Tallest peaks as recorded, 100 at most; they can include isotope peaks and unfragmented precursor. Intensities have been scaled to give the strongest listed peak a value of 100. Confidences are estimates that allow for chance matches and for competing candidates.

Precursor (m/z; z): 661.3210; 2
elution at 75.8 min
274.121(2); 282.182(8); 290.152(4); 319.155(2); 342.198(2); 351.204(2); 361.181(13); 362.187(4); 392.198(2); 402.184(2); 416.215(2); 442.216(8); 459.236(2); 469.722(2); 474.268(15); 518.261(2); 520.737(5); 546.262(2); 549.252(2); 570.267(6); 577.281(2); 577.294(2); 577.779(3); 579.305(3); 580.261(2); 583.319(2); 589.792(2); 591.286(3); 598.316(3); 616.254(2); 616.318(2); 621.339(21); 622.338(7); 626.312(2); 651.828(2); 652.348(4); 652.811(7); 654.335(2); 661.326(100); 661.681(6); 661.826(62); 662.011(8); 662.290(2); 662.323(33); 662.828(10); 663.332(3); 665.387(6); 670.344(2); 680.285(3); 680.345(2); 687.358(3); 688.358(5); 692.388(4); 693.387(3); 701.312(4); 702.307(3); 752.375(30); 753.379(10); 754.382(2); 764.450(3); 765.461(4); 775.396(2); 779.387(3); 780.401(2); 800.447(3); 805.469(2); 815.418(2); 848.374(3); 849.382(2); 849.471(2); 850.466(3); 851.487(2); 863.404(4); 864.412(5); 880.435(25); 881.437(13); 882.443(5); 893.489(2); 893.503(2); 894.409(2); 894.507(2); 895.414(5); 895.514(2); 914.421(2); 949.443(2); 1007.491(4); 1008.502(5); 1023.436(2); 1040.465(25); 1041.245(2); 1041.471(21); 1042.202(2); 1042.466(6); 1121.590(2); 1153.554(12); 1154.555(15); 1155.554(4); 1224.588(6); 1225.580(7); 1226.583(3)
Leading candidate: PALC[+57.0215]QMFIADR
Conf.: 99%
Modifications: carbamidomethylation on C4
Chemical formula: C57H92N16O16S2
Precursor error: -3.3 ppm
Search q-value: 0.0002
Observed mass: 1320.627 Da
Fragment ions:
mz,ion
274.121,int(LC[+57.0215])
282.182,b3+
361.181,y3+
362.187,y3+ 13C
392.198,int(MFI)
402.184,int(LC[+57.0215]Q)
442.216,b4+
474.268,y4+
520.737,y8++
570.267,b5+
577.281,y9++
621.339,y5+
622.338,y5+ 13C
652.811,prec-NH3++
661.326,prec++
661.826,prec++ 13C
662.323,prec++ 13C2
662.828,prec++ 13C3
701.312,b6+
752.375,y6+
753.379,y6+ 13C
754.382,y6+ 13C2
848.374,b7+
849.382,b7+ 13C
863.404,y7-NH3+
880.435,y7+
881.437,y7+ 13C
882.443,y7+ 13C2
1023.436,y8-NH3+
1040.465,y8+
1041.471,y8+ 13C
1042.466,y8+ 13C2
1153.554,y9+
1154.555,y9+ 13C
1155.554,y9+ 13C2
1224.588,y10+

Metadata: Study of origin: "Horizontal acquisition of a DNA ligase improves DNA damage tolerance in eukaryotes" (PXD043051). The sample was taken from Adineta vaga. The sample was digested using trypsin. Acquisition was done on timsTOF Pro.